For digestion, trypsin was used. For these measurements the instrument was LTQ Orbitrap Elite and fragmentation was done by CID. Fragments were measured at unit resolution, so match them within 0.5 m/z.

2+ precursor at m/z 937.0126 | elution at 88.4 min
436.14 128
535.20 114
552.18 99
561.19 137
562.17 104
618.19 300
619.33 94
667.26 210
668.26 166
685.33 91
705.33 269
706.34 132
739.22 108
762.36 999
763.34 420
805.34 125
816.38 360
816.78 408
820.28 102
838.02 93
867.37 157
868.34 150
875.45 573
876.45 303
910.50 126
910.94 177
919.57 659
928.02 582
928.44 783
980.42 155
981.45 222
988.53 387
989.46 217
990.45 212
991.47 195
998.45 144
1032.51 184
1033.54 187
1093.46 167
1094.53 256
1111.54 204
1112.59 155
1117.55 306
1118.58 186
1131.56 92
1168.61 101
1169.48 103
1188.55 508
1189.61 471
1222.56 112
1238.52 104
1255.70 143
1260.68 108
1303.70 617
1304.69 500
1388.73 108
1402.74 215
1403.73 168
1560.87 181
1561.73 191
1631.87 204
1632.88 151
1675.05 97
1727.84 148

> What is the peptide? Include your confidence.
QALGTVDAEIIGSGPGFLK
Estimated probability: 90%
Other contenders: -

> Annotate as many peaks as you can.
b6-H2O+ 552.18, y5+ 561.19, y6+ 618.19, y6+ iso1 619.33, b7-H2O+ 667.26, b7+ 685.33, y7+ 705.33, y7+ iso1 706.34, b8-NH3+ 739.22, y8+ 762.36, y8+ iso1 763.34, b9-H2O+ 867.37, y9+ 875.45, y9+ iso1 876.45, p-H2O++ 928.44, b10-H2O+ 980.42, b10-NH3+ 981.45, y10+ 988.53, y10+ iso1 989.46, b10+ 998.45, b11-H2O+ 1093.46, b11-NH3+ 1094.53, b11+ 1111.54, b11+ iso1 1112.59, y11+ 1117.55, y11+ iso1 1118.58, b12+ 1168.61, y12+ 1188.55, y12+ iso1 1189.61, b13-NH3+ 1238.52, b13+ 1255.70, y13+ 1303.70, y13+ iso1 1304.69, y14+ 1402.74, y14+ iso1 1403.73, y16+ 1560.87, y16+ iso1 1561.73, y18-NH3+ 1727.84

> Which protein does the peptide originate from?
ADP/GDP-polyphosphate phosphotransferase (A4U53_37765, A0A179C0F6, Rhizobium leguminosarum), residues 275 to 293 (shared; other genes: 2).

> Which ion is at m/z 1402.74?
That peak, m/z 1402.74, is y14+: the last 14 residues (VDAEIIGSGPGFLK), charge 1+.

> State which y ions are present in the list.
y5, y6, y7, y8, y9, y10, y11, y12, y13, y14 and y16.